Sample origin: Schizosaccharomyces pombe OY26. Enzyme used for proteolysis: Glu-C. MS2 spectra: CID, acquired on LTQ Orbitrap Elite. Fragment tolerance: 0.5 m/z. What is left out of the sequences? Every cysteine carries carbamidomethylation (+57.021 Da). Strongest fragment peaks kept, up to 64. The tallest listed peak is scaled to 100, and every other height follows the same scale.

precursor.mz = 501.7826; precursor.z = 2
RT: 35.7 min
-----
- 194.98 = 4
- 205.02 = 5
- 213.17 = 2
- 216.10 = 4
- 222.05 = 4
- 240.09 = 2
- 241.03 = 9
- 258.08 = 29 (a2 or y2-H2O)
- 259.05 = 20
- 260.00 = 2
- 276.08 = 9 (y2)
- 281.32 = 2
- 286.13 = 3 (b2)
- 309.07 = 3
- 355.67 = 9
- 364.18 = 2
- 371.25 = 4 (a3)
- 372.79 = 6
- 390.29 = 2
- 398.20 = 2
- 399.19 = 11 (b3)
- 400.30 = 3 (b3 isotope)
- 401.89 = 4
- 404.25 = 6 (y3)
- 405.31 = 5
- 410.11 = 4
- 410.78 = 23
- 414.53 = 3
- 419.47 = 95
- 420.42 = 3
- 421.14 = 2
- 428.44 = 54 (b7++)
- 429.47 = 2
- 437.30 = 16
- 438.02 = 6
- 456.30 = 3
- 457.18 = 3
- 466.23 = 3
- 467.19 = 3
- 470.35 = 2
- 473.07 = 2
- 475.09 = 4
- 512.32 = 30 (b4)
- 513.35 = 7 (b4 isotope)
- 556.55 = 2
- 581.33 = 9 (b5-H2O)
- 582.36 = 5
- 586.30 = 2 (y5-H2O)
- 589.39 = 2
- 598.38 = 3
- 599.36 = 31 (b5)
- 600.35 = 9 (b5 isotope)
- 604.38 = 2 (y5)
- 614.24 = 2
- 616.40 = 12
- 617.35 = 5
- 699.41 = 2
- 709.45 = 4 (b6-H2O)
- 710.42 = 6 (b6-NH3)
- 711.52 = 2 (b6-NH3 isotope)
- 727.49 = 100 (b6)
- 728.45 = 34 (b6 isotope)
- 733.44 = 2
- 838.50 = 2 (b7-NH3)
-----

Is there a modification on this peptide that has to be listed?
The answer is no.

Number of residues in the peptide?
8 residues in total.

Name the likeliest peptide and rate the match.
RELLSKQE (almost certain, 99%)

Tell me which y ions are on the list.
y2, y3 and y5.